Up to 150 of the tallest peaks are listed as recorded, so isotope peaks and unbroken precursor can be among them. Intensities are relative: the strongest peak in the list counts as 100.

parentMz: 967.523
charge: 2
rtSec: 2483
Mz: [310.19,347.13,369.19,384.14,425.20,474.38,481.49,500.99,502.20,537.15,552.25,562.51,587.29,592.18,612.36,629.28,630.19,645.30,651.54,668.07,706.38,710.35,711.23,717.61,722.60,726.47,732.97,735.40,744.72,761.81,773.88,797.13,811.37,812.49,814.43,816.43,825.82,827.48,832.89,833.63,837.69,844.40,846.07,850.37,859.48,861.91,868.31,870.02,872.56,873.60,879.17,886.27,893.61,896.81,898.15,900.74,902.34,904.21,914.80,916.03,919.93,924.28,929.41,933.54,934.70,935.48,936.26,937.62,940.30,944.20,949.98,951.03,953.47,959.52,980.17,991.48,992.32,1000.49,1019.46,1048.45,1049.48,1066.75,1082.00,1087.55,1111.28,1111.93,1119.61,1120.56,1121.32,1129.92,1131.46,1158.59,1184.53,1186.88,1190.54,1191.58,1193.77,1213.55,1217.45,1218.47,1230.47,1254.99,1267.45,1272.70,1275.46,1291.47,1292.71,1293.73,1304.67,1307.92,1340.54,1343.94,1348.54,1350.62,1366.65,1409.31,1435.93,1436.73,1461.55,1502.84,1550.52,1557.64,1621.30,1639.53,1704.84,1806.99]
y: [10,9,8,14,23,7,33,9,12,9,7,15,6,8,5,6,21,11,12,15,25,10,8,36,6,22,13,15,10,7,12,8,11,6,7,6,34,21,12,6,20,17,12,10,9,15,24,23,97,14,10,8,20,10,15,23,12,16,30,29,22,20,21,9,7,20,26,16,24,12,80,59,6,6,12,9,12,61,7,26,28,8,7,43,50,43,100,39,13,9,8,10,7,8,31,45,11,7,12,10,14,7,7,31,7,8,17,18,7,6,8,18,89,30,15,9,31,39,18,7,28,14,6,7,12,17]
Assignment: KSVALSGTAAGNTALC[Carbamidomethyl]TVGR
Confidence: 0.90
Mods: carbamidomethylation on C16
Monoisotopic mass: 1933.0051 Da
Explained intensity: 18%
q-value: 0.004
Neutral mass: 1933.031 Da
Residues whose order the peaks leave open: K1-L5, N12-T13, A14-L15, T17-R20
Explained peaks:
| m/z | ion |
|---|---|
| 592.18 | y5 |
| 991.48 | y9 |
| 1048.45 | y10 |
| 1119.61 | y11 |
| 1190.54 | y12 |
| 1291.47 | y13 |
| 1348.54 | y14 |
| 1435.93 | y15 |
| 886.27 | b10 |
| 1158.59 | b13 |
| 1502.84 | b16 |
| 859.48 | y8-18 |
| 369.19 | b4-17 |
| 726.47 | b8-18 |
| 868.31 | b10-18 |
| 1120.56 | y11 M+1 |

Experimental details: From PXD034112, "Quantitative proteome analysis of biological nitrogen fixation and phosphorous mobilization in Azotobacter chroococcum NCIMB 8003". Sample conditions: organism: Azotobacter chroococcum; strain: NCIMB 8003; material: cells. The peptides result from digestion with trypsin. MS2 spectra: CID, acquired on Orbitrap Fusion. Fragment masses are of low resolution, good to about 0.5 m/z.